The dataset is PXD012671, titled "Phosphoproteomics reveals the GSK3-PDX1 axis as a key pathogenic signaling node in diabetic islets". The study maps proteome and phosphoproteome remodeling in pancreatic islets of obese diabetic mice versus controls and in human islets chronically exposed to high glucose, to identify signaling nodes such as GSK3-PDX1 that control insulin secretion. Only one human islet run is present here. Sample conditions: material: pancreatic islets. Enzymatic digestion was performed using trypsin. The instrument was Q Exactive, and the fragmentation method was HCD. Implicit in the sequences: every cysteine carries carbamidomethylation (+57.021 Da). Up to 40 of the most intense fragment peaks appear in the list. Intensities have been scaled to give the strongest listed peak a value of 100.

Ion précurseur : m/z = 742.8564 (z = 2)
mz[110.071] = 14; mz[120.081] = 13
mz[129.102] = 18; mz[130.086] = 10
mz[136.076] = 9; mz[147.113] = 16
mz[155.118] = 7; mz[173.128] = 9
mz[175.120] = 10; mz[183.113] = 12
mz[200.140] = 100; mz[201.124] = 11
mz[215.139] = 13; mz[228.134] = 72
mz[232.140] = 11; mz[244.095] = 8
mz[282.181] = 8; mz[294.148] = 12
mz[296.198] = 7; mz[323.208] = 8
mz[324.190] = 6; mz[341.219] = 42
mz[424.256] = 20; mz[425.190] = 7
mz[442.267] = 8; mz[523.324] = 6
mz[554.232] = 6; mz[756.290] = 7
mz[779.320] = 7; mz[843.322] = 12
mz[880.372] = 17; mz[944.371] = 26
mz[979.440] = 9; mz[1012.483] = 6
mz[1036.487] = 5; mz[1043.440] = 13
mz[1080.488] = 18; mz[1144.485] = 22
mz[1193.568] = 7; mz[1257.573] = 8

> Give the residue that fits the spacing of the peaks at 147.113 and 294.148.
A difference of 147.035 is observed; it matches methionine (M) with oxidation, residue mass 147.035.

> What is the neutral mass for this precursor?
Subtract 1.00728 from the m/z and multiply the result by 2: 1483.698 Da.

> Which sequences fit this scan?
{"NLLTVTSSDEMM(+15.99)K": "very likely", "NLLTVTSSDEM(+15.99)MK": "long shot"}

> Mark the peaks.
y1-H2O+ at 129.102; y1-NH3+ at 130.086; y1+ at 147.113; internal-TV-CO at 173.128; internal-TV-H2O at 183.113; a2+ at 200.140; internal-TV at 201.124; internal-LT at 215.139; b2+ at 228.134; y2+ at 294.148; b3-H2O+ at 323.208; b3-NH3+ at 324.190; b3+ at 341.219; b4-H2O+ at 424.256; y3+ at 425.190; b4+ at 442.267; b5-H2O+ at 523.324; y4+ at 554.232; y6+ at 756.290; y7-CH4SO+ at 779.320; y7+ at 843.322; y8-CH4SO+ at 880.372; y8+ at 944.371; y9-CH4SO+ at 979.440; y9+ at 1043.440; y10-CH4SO+ at 1080.488; y10+ at 1144.485; y11-CH4SO+ at 1193.568; y11+ at 1257.573